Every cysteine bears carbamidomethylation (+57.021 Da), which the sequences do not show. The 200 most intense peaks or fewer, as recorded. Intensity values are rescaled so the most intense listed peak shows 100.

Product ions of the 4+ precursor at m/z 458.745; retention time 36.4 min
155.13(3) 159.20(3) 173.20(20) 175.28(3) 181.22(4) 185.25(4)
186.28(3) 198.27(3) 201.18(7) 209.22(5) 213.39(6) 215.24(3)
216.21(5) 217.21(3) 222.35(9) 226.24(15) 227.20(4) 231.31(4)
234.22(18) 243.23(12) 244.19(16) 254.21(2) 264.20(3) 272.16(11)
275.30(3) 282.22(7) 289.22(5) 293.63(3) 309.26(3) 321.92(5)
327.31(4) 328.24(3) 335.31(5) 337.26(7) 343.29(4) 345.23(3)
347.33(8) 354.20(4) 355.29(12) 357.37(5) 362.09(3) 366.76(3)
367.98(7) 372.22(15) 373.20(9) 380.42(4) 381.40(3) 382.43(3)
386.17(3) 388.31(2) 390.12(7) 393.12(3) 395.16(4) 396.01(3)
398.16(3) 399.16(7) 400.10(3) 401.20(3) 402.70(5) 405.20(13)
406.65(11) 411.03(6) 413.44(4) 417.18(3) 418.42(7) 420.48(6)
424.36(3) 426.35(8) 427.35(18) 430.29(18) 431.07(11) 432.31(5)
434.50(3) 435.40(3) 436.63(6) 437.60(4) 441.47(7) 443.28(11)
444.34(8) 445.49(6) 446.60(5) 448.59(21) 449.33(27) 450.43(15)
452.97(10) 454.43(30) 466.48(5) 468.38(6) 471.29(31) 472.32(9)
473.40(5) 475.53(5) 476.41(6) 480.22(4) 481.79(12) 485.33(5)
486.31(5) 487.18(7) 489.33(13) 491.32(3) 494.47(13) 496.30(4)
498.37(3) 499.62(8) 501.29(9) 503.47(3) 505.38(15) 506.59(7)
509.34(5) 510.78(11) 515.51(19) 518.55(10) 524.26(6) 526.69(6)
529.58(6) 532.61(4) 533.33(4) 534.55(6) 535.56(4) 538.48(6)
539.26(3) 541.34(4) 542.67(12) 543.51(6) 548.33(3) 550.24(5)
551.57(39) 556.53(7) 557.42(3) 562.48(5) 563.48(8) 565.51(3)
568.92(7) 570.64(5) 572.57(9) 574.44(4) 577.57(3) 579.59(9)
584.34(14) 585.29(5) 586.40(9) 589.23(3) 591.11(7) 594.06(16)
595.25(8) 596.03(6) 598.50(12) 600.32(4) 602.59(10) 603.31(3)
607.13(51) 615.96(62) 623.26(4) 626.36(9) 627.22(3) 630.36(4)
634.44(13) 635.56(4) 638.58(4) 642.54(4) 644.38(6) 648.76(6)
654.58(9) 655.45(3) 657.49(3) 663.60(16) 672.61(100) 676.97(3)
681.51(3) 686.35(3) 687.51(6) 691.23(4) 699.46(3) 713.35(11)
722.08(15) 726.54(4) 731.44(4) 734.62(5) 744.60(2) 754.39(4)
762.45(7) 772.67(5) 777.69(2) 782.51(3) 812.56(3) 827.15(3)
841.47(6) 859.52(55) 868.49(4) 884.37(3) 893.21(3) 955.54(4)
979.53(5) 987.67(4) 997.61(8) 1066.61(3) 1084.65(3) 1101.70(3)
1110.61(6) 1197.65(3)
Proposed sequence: QCTVLENKPKESALSK (firm)
Elemental formula: C77H134N22O27S; Explained intensity: 38%; Observed mass: 1830.951 Da; Order not fixed by the main ion series: Q1-C2, P9-K10, S15-K16
Fragment matches:
234.22	y2
272.16	b2-17
289.22	b2
347.33	y3
372.22	b3-18
418.42	y4
430.29	y8^2
454.43	p-18^4
471.29	b4-18
472.32	b4-18 M+1
481.79	y13^3
489.33	b4
494.47	y9^2
505.38	y5
515.51	y14^3
551.57	y10^2
584.34	b5-18
585.29	b5-18 M+1
607.13	y11-18^2
615.96	y11^2
634.44	y6
635.56	y6 M+1
663.60	y12-18^2
672.61	y12^2
722.08	y13^2
731.44	b6
859.52	y8
987.67	y9
1101.70	y10

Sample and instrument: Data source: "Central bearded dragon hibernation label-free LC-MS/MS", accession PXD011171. Material from Pogona vitticeps was analysed. The proteins were cleaved with trypsin. These spectra were measured on Orbitrap Fusion Lumos. Fragment m/z values are accurate only to about 0.5.